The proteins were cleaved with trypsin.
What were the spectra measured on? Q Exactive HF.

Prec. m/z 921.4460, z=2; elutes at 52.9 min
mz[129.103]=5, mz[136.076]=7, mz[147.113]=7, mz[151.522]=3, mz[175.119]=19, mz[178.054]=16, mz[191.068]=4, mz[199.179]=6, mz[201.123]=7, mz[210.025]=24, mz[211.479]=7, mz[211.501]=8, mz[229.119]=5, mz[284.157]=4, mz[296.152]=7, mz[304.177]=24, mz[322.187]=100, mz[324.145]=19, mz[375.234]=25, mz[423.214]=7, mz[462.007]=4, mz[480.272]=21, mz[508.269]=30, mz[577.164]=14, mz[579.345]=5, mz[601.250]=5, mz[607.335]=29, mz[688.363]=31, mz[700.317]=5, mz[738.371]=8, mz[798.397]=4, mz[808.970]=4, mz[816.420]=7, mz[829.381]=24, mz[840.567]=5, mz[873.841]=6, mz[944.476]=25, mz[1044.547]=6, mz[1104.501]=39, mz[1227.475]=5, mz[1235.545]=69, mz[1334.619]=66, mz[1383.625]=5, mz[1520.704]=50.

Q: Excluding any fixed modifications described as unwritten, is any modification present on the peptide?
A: Yes. Modification entry: carbamidomethylation on C7.

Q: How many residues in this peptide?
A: Peptide length = 16 residues.

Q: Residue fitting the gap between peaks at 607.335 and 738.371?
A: The two peaks differ by 131.036; this matches methionine (M), residue mass 131.040.

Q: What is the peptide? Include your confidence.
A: ALHWVMC(cam)GAQPTDTVR
Confidence: 0.99
Lower-ranked matches: -

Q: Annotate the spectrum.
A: 175.12 -> y1; 375.23 -> y3; 688.36 -> y6; 816.42 -> y7; 944.48 -> y9; 1104.50 -> y10; 1235.55 -> y11; 1334.62 -> y12; 1520.70 -> y13; 829.38 -> y14^2+; 322.19 -> b3; 508.27 -> b4; 607.34 -> b5; 738.37 -> b6; 304.18 -> b3-H2O; 480.27 -> a4; 201.12 -> int TV; 296.15 -> int HW-CO; 324.15 -> int HW; 423.21 -> int HWV